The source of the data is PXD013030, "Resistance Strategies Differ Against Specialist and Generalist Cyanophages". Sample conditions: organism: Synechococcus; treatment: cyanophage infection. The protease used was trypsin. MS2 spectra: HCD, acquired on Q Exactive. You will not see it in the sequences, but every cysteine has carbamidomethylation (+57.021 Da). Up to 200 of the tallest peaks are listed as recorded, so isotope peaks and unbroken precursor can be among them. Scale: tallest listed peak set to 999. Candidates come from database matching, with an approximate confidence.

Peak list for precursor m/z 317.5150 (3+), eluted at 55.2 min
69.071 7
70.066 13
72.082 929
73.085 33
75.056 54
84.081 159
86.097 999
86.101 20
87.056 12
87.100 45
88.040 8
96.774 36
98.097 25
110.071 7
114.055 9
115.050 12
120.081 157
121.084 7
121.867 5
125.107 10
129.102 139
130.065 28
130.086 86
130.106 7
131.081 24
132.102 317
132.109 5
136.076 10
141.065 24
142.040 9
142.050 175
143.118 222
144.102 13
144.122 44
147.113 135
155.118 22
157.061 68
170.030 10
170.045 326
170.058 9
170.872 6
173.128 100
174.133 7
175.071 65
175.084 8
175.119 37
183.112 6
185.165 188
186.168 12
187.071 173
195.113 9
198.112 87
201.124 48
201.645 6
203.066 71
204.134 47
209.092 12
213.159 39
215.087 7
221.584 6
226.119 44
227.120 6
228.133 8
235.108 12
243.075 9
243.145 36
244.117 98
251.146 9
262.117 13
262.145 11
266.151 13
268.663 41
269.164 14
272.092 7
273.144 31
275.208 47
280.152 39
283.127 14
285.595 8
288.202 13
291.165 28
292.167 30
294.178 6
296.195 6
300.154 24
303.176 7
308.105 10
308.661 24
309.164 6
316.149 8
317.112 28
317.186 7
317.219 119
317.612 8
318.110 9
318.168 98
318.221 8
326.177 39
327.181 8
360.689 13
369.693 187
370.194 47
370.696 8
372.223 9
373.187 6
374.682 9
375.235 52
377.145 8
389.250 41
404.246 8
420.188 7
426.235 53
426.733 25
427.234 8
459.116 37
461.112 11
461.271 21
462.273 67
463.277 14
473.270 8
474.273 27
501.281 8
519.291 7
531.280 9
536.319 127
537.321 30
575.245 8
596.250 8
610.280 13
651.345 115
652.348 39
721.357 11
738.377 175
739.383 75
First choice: VLSDFNKK
Probability: 0.99
Chemical formula: C43H71N11O13
Bonds covered: 7 of 7
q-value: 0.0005
Measured neutral mass: 949.523 Da
Specificity: one end was not made by the enzyme
Residues whose order the peaks leave open: none
Labelled peaks: 72.082 is imm V; 73.085 is imm V isotope; 84.081 is imm K-NH3; 86.097 is imm L/I; 87.056 is imm N; 87.100 is imm L/I isotope; 88.040 is imm D; 120.081 is imm F; 121.084 is imm F isotope; 129.102 is y1-H2O; 130.086 is y1-NH3; 130.106 is y1-H2O isotope; 147.113 is y1; 173.128 is internal LS-CO; 174.133 is internal LS-CO isotope; 175.071 is internal SD-CO; 183.112 is internal LS-H2O; 185.165 is a2; 186.168 is a2 isotope; 201.124 is internal LS; 203.066 is internal SD; 213.159 is b2; 243.145 is internal NK; 262.117 is internal FN; 268.663 is y4^2; 269.164 is y4^2 isotope; 275.208 is y2; 316.149 is internal LSD; 326.177 is y5^2; 360.689 is y6-H2O^2; 369.693 is y6^2; 370.194 is y6^2 isotope; 370.696 is y6^2 2nd isotope; 372.223 is y3-NH3; 377.145 is internal DFN; 389.250 is y3; 426.235 is y7^2; 426.733 is y7^2 isotope; 427.234 is y7^2 2nd isotope; 519.291 is y4-NH3; 536.319 is y4; 537.321 is y4 isotope; 651.345 is y5; 652.348 is y5 isotope; 721.357 is y6-NH3; 738.377 is y6; 739.383 is y6 isotope